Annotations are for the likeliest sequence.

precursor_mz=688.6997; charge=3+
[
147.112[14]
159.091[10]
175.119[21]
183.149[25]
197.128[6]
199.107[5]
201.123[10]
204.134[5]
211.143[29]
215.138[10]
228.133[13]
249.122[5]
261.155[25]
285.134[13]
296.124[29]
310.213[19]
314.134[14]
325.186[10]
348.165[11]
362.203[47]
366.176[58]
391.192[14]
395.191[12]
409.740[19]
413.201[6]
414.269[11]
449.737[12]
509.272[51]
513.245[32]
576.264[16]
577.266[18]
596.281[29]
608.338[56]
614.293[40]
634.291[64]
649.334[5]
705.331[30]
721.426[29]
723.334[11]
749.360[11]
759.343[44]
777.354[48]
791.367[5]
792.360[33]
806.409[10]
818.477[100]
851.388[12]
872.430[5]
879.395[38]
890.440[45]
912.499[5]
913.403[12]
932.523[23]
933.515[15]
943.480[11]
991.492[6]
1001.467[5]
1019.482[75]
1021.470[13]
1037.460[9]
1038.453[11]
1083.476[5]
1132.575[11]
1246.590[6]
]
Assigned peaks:
y1 +K: 147.112
y2 +G: 204.134
y3 +G: 261.155
y4 +T: 362.203
y5 +F: 509.272
y6 +V: 608.338
y7 +L: 721.426
y8 +P: 818.477
y8^2+: 409.740
y9 +N: 932.523
b3 +DLH: 366.176
b4 +F: 513.245
b5 +T: 614.293
b6 +Y: 777.354
b7 +L: 890.440
b8 +E: 1019.482
b9 +I: 1132.575
b3-18: 348.165
b5-18: 596.281
b6-18: 759.343
b7-18: 872.430
b8-18: 1001.467
a2: 201.123
a6: 749.360
a8: 991.492
internal-PL-28: 183.149
internal-PL: 211.143
internal-IN: 228.133
internal-FT: 249.122
internal-HF: 285.134
internal-PLV: 310.213
internal-INP: 325.186
Matches:
1) DLHFTYLEINPLVFTGGK, 99%
Mods: none; Chemical formula: C98H146N22O27; Mass error: +2.2 ppm; Backbone bonds with an ion: 15 of 17; Neutral mass: 2063.077 Da

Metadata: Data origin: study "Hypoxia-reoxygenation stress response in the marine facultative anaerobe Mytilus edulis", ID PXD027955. Sample organism: Mytilus edulis. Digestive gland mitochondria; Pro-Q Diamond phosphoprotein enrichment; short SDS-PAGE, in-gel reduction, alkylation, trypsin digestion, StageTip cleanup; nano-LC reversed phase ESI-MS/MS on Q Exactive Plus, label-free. The sample: material: digestive gland mitochondria; extract: phosphoprotein enrichment; treatment: hypoxia-reoxygenation (10 min anoxia, 15 min reoxygenation). Proteins were proteolysed with trypsin.